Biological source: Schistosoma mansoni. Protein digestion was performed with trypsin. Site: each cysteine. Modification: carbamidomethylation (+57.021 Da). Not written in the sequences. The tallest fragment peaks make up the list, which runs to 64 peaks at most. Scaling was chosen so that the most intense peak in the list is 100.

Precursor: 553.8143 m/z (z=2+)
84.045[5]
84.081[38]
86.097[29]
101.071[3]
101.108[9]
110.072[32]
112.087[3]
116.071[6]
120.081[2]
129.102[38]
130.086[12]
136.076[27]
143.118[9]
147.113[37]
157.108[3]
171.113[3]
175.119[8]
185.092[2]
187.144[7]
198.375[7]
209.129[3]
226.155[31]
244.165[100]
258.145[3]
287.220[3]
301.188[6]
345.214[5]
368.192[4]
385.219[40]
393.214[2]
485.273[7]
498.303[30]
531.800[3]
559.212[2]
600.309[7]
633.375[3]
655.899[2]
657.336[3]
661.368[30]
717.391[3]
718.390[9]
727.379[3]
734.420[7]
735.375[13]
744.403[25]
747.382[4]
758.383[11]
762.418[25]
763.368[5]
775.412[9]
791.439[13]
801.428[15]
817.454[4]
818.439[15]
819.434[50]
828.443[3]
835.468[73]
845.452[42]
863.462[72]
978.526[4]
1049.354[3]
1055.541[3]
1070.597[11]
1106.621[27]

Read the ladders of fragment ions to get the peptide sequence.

The precursor m/z of 553.8143 at charge 2+ translates to a neutral mass of 1105.614 Da.

The y-ion series, read from the C-terminus, with a start of 19.018 (water plus a proton):
y1 147.113: +128.095 = K
y2 244.165: +97.052 = P
y3 345.214: +101.049 = T
Whole peptide (MH+) minus the last y ion: 761.41 = a gap that this step does not resolve

The b series is read from the N-terminus and starts from a proton (1.007):
b? 385.219: +384.212 = a gap that this step does not resolve
b? 498.303: +113.084 = L/I
b? 661.368: +163.065 = Y
b? 762.418: +101.050 = T
b? 863.462: +101.044 = T
MH+ minus water minus the last b ion: 225.15 = perhaps K + P (order unknown)

Combined: (384.212 Da)LYTTPK. These steps give only the mass of each gap. Leu and Ile weigh the same, so both are written L.

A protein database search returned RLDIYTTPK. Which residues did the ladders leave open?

384.212: RLD, 384.212 by calculation
The whole peptide comes to 1105.613 Da, against 1105.614 measured.

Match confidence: 99%
Peak labels: K-NH3 immonium (84.081), L/I immonium (86.097), K immonium (101.108), R-NH3 immonium (112.087), y1-H2O (129.102), y1-NH3 (130.086), Y immonium (136.076), y1 (147.113), y2-H2O (226.155), y2 (244.165), y3 (345.214), b3-NH3 (368.192), b3 (385.219), b4 (498.303), a5 (633.375), b5 (661.368), a6 (734.420), b6-H2O (744.403), b6 (762.418), a7 (835.468), b7-H2O (845.452), b7 (863.462), parent (1106.621)